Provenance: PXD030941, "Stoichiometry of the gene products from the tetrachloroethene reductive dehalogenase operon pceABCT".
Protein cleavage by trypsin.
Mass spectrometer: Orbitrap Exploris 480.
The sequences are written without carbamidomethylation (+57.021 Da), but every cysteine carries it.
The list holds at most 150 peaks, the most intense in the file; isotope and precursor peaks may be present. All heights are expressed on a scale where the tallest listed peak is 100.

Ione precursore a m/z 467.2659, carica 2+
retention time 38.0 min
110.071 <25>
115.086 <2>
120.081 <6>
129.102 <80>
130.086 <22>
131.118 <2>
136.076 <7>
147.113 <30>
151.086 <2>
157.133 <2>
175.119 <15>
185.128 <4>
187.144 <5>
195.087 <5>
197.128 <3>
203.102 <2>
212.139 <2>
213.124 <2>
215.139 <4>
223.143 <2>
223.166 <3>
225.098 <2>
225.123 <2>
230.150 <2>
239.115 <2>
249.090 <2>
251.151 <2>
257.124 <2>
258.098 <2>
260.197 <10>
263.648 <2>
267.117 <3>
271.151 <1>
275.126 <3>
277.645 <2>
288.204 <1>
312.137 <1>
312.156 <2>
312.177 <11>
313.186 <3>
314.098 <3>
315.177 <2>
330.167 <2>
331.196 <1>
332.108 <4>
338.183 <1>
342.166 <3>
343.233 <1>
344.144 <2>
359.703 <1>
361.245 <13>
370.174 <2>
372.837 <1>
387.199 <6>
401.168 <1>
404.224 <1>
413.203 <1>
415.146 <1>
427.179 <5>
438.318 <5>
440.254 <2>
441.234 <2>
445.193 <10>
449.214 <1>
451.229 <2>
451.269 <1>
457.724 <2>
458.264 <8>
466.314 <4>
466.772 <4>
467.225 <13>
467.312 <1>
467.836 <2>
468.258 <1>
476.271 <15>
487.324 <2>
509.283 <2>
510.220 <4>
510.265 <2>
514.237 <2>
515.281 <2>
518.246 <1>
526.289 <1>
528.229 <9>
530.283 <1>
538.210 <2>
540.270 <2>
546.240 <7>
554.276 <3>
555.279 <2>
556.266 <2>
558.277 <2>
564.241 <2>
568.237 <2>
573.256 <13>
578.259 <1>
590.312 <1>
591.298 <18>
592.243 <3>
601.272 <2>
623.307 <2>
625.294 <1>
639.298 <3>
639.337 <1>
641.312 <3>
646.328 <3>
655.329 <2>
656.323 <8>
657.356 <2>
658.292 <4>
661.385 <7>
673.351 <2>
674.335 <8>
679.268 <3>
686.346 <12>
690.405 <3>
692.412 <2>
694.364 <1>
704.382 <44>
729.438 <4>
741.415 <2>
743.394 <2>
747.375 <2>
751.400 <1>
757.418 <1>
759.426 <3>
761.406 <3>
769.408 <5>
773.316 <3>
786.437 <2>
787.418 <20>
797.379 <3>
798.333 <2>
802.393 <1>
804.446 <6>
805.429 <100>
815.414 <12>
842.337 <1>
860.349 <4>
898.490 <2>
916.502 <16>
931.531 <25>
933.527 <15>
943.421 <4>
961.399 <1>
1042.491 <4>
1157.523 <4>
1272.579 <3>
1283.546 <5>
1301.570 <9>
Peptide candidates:
#1 KTLDDTLK: firm, 99%
Elemental formula: C40H72N10O15
Calculated mass: 932.5179 Da
Error: -0.7 ppm
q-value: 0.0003
Annotated peaks: 129.102 y1-H2O, 130.086 y1-NH3, 147.113 y1, 212.139 b2-H2O, 213.124 b2-NH3, 230.150 b2, 260.197 y2, 312.156 internal-TLD-H2O, 314.098 internal-DDT-H2O, 330.167 internal-TLD, 332.108 internal-DDT, 343.233 b3, 344.144 internal-LDD, 361.245 y3, 440.254 b4-H2O, 441.234 b4-NH3, 445.193 internal-TLDD, 458.264 b4, 476.271 y4, 556.266 b5-NH3, 591.298 y5, 656.323 b6-H2O, 674.335 b6, 704.382 y6, 759.426 a7, 769.408 b7-H2O, 787.418 b7, 805.429 y7, 933.527 prec
Probable co-eluting peptide: LQDDLHSPTSDGSSDHR/4 at m/z 467.46, with 175.119 y1, 312.177 y2, 514.237 y4, 601.272 y5, 658.292 y6, 773.316 y7, 860.349 y8, 961.399 y9